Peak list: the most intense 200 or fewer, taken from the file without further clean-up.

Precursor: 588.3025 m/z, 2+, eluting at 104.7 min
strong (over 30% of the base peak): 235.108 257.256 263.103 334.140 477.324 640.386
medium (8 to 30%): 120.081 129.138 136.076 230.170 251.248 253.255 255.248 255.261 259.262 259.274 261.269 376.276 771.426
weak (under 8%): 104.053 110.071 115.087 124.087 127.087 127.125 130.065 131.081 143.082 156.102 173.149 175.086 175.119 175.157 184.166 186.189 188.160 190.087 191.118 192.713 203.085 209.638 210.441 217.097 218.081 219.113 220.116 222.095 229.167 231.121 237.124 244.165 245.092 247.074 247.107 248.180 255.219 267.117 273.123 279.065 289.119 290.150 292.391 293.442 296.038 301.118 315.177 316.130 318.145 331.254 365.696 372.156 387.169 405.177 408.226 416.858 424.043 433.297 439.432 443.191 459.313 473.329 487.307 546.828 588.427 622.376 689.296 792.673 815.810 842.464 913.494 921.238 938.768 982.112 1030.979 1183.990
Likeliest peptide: DFAAMYTK[TMT6plex]
Match confidence: 99%
Molecular formula: C51[13C]4H83N10[15N]O15S | Monoisotopic mass: 1174.5895 Da | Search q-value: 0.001 | Observed mass: 1174.590 Da | Stretches of unproven order: D1-F2
Annotated peaks: imm M = 104.053 | internal AA-CO = 115.087 | imm F = 120.081 | reporter = 127.125 | reporter = 129.138 | imm Y = 136.076 | internal AA = 143.082 | internal FA-CO = 191.118 | internal AM = 203.085 | internal FA = 219.113 | internal FA M+1 = 220.116 | tag ion = 230.170 | a2+ = 235.108 | b2-H2O+ = 245.092 | b2+ = 263.103 | internal FAA = 290.150 | b3-H2O+ = 316.130 | b3+ = 334.140 | y1+ = 376.276 | b4-H2O+ = 387.169 | b4+ = 405.177 | y2-H2O+ = 459.313 | y2+ = 477.324 | y3-H2O+ = 622.376 | y3+ = 640.386 | y4+ = 771.426 | y5+ = 842.464 | y6+ = 913.494

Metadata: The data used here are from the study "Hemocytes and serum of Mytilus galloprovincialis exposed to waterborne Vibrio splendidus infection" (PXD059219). Sample origin: Mytilus galloprovincialis. The proteins underwent trypsin digestion. These spectra were measured on LTQ Orbitrap Elite.